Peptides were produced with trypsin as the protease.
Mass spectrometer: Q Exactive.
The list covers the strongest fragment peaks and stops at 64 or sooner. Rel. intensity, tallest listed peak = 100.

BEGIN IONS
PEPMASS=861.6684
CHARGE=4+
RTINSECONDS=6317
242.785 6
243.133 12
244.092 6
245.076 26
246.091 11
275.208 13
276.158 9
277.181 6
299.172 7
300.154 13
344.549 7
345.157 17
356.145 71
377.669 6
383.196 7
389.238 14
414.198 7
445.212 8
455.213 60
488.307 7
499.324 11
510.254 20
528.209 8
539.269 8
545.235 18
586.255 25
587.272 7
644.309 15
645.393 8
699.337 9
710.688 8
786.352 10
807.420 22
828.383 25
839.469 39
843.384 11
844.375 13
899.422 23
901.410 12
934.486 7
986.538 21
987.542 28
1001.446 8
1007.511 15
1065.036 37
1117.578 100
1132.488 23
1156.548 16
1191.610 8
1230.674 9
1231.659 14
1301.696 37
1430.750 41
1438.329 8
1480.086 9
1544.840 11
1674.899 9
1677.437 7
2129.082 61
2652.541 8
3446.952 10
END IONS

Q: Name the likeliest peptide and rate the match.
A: DAINMVEAGADEVPEEVMLEAIMFGHEQIKK
Est. probability: 0.99
Other candidates: none close

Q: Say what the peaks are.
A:
- 1117.578: y9
- 356.145: internal-PEE
- 2129.082: y18
- 455.213: internal-EVPE
- 1430.750: y12
- 839.469: y7
- 1065.036: y18++
- 1301.696: y11
- 245.076: internal-DE
- 586.255: internal-PEEVM
- 986.538: y8
- 545.235: b5
- 345.157: internal-NMV
- 644.309: b6
- 1007.511: y17-H2O++
- 300.154: b3
- 844.375: b8
- 275.208: y2
- 901.410: b9
- 243.133: internal-LE
- 499.324: y4-NH3
- 246.091: internal-NM
- 1230.674: y10
- 1674.899: y14
- 699.337: internal-PEEVML
- 645.393: y5
- 445.212: internal-MLEA
- 528.209: b5-NH3
- 414.198: b4
- 299.172: internal-AIN
- 244.092: internal-GAD
Probably mixed in: MVHNGIEYGMMQAIAEGFDVLEK, 3+, precursor 861.41. Ions: y3 389.238, y4 488.307, y7 807.420, b9 1001.446, b10 1132.488